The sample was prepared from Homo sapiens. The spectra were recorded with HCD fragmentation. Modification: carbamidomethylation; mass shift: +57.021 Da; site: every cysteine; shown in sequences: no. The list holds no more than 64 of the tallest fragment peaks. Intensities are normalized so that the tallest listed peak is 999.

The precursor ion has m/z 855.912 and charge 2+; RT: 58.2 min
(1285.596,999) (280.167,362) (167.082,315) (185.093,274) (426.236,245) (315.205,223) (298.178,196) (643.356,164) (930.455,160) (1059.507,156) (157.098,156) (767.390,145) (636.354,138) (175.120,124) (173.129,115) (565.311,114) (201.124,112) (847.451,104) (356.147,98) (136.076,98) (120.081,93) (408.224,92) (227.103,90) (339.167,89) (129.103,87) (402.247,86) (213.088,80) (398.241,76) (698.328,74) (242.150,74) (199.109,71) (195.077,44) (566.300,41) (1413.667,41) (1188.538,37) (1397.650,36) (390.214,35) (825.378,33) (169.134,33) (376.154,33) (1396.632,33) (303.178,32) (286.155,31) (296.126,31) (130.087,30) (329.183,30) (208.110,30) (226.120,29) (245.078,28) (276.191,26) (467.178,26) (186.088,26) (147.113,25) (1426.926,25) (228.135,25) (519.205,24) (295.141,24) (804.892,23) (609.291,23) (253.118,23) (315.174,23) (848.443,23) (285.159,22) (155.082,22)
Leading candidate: PSLQPEEYMAYVQR (prob. 99%)
Mods: none
Elemental formula: C76H115N19O24S
Calculated monoisotopic mass: 1709.8083 Da
Bonds covered: 12 of 13
Organism: Homo sapiens
Observed mass: 1709.809 Da
Annotation:
(1285.596,999) [y10] (280.167,362) [b3-H2O] (167.082,315) [b2-H2O] (185.093,274) [b2] (426.236,245) [b4] (315.205,223) [unknown] (298.178,196) [b3] (643.356,164) [unknown] (930.455,160) [y7] (1059.507,156) [y8] (157.098,156) [a2] (767.390,145) [y6] (636.354,138) [y5] (175.120,124) [y1] (173.129,115) [internal SL-CO] (565.311,114) [y4] (201.124,112) [internal SL] (847.451,104) [unknown] (356.147,98) [internal PEE] (136.076,98) [Imm-Y] (120.081,93) [unknown] (408.224,92) [b4-H2O] (227.103,90) [internal PE] (339.167,89) [unknown] (129.103,87) [unknown] (402.247,86) [y3] (213.088,80) [unknown] (398.241,76) [a4] (698.328,74) [y11-H2O^2] (242.150,74) [internal LQ] (199.109,71) [internal PE-CO] (195.077,44) [unknown] (566.300,41) [unknown] (1413.667,41) [y11] (1188.538,37) [y9] (1397.650,36) [unknown] (390.214,35) [unknown] (825.378,33) [unknown] (169.134,33) [unknown] (376.154,33) [unknown] (1396.632,33) [y11-NH3] (303.178,32) [y2] (286.155,31) [y2-NH3] (296.126,31) [unknown] (130.087,30) [unknown] (329.183,30) [internal SLQ] (208.110,30) [unknown] (226.120,29) [internal QP] (245.078,28) [unknown] (276.191,26) [unknown] (467.178,26) [unknown] (186.088,26) [unknown] (147.113,25) [unknown] (1426.926,25) [unknown] (228.135,25) [internal VQ] (519.205,24) [unknown] (295.141,24) [unknown] (804.892,23) [unknown] (609.291,23) [unknown] (253.118,23) [unknown] (315.174,23) [unknown] (848.443,23) [unknown] (285.159,22) [unknown] (155.082,22) [unknown]